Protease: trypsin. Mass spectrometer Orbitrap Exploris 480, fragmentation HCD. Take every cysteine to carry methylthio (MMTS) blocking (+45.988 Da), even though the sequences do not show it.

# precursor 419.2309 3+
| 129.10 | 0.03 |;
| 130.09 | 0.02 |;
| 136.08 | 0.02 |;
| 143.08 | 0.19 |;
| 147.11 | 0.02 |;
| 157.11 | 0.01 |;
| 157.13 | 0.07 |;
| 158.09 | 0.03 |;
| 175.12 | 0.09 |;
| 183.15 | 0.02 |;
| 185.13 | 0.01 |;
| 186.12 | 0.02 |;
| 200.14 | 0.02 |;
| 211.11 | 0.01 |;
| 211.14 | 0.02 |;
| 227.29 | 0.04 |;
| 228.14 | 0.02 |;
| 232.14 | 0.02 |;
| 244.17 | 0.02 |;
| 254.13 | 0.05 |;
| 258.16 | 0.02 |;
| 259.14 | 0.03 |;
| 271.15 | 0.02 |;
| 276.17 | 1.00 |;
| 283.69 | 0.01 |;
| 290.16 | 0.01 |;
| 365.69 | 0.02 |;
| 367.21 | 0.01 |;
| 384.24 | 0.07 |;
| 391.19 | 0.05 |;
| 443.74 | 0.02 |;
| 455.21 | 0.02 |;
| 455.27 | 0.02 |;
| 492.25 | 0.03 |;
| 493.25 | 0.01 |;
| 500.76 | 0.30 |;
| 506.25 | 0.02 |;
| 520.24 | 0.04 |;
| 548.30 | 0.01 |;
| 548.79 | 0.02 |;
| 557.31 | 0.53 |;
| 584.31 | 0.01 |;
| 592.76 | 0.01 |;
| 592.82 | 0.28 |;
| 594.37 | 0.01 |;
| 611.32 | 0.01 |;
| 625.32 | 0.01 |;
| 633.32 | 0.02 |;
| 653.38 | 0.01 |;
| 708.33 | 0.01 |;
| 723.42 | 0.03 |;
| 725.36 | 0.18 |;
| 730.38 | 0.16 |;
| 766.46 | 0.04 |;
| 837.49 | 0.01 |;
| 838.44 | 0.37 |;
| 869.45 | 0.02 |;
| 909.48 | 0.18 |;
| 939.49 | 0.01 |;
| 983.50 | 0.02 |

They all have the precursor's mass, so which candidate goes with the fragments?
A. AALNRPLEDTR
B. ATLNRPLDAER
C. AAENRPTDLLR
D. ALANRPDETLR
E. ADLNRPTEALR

Answer: A

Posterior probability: 0.99
Peak assignments: y2 (276.17); y9^2 (557.31); y8^2 (500.76); y10^2 (592.82); b2 (143.08); y6 (730.38); y1 (175.12); int(LNR) (384.24); int(AL-CO) (157.13); y3 (391.19); y4 (520.24); y8-NH3^2 (492.25); y1-NH3 (158.09); y2-NH3 (259.14); y7^2 (443.74); int(ALNR) (455.27); int(PLED) (455.21); y9-NH3^2 (548.79); y8-NH3 (983.50); int(NR) (271.15); y5 (633.32); int(PL) (211.14); y6^2 (365.69); int(LN) (228.14); int(PL-CO) (183.15); y7-NH3 (869.45); y2-H2O (258.16); int(LN-CO) (200.14); int(AL) (185.13); y10-NH3^2 (584.31); y9-H2O^2 (548.30); y1-H2O (157.11)